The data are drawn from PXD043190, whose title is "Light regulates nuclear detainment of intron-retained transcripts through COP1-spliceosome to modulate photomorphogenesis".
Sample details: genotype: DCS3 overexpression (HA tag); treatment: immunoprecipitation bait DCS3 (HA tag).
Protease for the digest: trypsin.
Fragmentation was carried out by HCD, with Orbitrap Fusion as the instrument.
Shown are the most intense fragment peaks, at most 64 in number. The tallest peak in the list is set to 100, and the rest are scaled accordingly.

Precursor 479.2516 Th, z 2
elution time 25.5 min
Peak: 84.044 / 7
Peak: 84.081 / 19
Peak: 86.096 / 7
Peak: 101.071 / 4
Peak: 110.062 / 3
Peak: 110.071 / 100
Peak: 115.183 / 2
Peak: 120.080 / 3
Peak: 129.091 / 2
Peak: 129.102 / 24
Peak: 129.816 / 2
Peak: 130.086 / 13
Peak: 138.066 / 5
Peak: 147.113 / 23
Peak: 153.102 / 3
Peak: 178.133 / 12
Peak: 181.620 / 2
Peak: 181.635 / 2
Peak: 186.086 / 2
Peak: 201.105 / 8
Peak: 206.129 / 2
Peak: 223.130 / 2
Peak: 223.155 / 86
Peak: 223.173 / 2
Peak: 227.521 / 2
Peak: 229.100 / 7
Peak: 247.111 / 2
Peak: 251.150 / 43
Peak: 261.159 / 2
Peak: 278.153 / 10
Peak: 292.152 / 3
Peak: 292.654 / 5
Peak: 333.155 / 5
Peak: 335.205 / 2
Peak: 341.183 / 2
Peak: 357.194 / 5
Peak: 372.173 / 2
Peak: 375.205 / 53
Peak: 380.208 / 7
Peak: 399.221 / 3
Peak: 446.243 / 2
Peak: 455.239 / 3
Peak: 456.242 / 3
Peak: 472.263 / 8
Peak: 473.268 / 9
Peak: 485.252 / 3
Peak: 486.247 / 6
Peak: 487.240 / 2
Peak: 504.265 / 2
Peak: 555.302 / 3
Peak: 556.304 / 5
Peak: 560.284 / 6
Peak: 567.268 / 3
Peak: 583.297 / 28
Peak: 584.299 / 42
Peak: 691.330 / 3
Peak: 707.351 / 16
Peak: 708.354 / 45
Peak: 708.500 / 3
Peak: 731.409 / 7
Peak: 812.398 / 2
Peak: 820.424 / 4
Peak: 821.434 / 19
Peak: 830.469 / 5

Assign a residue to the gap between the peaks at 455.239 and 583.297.
The observed gap, 128.058, agrees with the residue mass of glutamine (Q), 128.059.

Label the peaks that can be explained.
m/z 110.071: imm(H)
m/z 223.155: a2
m/z 375.205: y3
m/z 251.150: b2
m/z 583.297: b5
m/z 129.102: y1-H2O
m/z 147.113: y1
m/z 84.081: imm(K-NH3)
m/z 707.351: y6
m/z 130.086: y1-NH3
m/z 278.153: y2
m/z 201.105: int PM-CO
m/z 229.100: int PM
m/z 86.096: imm(L/I)
m/z 380.208: b3-H2O
m/z 84.044: imm(Q-NH3)
m/z 560.284: y5
m/z 357.194: y3-H2O
m/z 333.155: int FGQ
m/z 101.071: imm(Q)
m/z 292.152: b5++
m/z 120.080: imm(F)
m/z 555.302: a5
m/z 485.252: y4-H2O
m/z 455.239: b4
m/z 261.159: int IF
m/z 186.086: int GQ

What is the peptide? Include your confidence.
HIFGQPMK (prob. 99%)

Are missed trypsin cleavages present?
No missed cleavages.

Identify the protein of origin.
Oligouridylate-binding protein 1A (UBP1A, Q9SYG4), residues 124 to 131 (other genes whose proteins hold it: 2).